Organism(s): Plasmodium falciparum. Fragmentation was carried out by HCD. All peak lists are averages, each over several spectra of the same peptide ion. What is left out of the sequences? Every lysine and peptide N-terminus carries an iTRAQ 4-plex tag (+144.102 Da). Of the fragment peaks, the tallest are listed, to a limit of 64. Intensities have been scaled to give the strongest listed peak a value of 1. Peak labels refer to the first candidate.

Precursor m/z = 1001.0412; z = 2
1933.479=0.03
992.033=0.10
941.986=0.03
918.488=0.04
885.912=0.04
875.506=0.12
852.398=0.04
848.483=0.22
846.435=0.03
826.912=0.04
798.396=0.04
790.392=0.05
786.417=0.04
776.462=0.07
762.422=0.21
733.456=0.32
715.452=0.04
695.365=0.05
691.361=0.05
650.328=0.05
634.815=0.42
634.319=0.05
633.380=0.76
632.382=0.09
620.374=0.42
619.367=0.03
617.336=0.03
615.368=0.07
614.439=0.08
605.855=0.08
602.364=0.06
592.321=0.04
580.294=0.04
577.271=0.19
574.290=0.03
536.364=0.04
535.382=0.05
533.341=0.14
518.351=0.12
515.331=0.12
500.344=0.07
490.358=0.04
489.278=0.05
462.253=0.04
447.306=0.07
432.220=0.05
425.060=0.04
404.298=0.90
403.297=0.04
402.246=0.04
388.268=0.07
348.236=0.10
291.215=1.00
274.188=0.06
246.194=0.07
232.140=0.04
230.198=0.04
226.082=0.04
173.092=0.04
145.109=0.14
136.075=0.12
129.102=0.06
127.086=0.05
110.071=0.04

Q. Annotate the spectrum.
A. {"y1": 291.22, "y2": 404.30, "y3": 533.34, "y4": 620.37, "y5": 733.46, "y6": 848.48, "b2": 518.35, "b3": 633.38, "b4": 762.42, "b5": 875.51, "b8 2+": 634.82, "b9 2+": 691.36, "y1-NH3": 274.19, "y3-H2O": 515.33, "y4-H2O": 602.36, "y5-H2O": 715.45, "b2-H2O": 500.34, "b3-H2O": 615.37, "b11-H2O 2+": 790.39, "a2": 490.36, "precursor-H2O 2+": 992.03, "imm(Y)": 136.08, "tag ion": 145.11}

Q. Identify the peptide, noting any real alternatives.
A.
- TKDELYDDISEIK (prob. 99%)

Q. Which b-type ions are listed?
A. b2, b3, b4, b5, b8 and b9.

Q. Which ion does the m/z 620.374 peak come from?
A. Ion: y4. m/z: 620.374. Corresponds to the last 4 residues (SEIK), charge 1+.